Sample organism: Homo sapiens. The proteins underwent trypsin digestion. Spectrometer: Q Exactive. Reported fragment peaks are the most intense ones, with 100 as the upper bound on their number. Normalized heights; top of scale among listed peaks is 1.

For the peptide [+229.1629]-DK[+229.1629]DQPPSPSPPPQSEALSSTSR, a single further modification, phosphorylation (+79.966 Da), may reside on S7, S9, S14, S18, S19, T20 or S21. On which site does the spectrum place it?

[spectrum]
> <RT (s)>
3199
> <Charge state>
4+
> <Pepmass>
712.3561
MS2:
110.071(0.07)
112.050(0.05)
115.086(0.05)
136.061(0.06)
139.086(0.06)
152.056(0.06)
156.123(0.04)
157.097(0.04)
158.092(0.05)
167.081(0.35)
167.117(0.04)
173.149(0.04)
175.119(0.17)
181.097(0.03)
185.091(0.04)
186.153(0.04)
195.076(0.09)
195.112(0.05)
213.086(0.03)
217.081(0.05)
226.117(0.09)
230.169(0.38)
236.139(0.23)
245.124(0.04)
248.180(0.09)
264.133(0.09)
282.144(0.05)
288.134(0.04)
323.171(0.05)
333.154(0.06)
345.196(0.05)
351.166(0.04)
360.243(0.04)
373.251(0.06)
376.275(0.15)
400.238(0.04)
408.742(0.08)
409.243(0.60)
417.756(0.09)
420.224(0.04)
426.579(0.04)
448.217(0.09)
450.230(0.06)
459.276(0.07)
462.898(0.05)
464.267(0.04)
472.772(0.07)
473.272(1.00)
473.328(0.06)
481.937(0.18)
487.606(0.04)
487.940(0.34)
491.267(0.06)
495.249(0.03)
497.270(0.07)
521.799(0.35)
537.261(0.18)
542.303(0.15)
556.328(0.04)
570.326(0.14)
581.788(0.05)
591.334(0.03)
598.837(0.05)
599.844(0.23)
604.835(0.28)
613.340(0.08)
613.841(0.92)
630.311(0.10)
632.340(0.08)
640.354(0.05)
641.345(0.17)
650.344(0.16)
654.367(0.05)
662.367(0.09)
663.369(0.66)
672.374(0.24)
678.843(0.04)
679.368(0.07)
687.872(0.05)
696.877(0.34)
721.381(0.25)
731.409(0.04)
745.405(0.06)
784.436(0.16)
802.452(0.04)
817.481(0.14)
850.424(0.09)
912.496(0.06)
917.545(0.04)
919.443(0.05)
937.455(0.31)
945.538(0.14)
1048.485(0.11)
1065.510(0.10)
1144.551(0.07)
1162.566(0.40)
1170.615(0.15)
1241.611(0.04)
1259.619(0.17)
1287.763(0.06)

Answer: S9 ([+229.1629]-DK[+229.1629]DQPPSPS[+79.9663]PPPQSEALSSTSR). Take b(7)++ at 613.841 and b(8)++ at 662.367: this evidence fits S9 and not S7. When tested against y(9) at 937.455, y(11) at 1162.566 and y(12) at 1259.619, the placement at S9 holds and the placement at S14 does not. The assignment to S9 agrees with y(7) at 721.381, y(9) at 937.455 and y(11) at 1162.566, while the assignment to S18 does not.

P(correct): 85%
Other contenders: [+229.1629]-DK[+229.1629]DQPPS[+79.9663]PSPPPQSEALSSTSR (confidence 10%)
Peak identities, taking the likeliest candidate:
int(PS-CO): 157.097
y(1)-NH3: 158.092
int(PS-H2O): 167.081
int(PP-CO): 167.117
y(1): 175.119
int(PS): 185.091
int(PP): 195.112
int(SE): 217.081
int(QP): 226.117
intact tag: 230.169
y(2)-NH3: 245.124
int(PPS-H2O): 264.133
int(PPS): 282.144
int(QPP): 323.171
b(1): 345.196
b(3)-H2O++: 400.238
b(3)++: 409.243
int(PPPQ): 420.224
y(4): 450.230
b(4)-H2O++: 464.267
b(4)++: 473.272
b(5)++: 521.799
y(5): 537.261
b(6)++: 570.326
y(11)++: 581.788
b(7)-H2O++: 604.835
b(7)++: 613.841
y(12)++: 630.311
y(6)-H2O: 632.340
y(6): 650.344
b(8)++: 662.367
y(13)++: 678.843
b(9)-H3PO4++: 696.877
y(7): 721.381
b(10)-H3PO4++: 745.405
b(3): 817.481
y(8): 850.424
a(4): 917.545
y(9)-H2O: 919.443
y(9): 937.455
b(4): 945.538
y(10)-NH3: 1048.485
y(10): 1065.510
y(11)-H2O: 1144.551
y(11): 1162.566
y(12)-H2O: 1241.611
y(12): 1259.619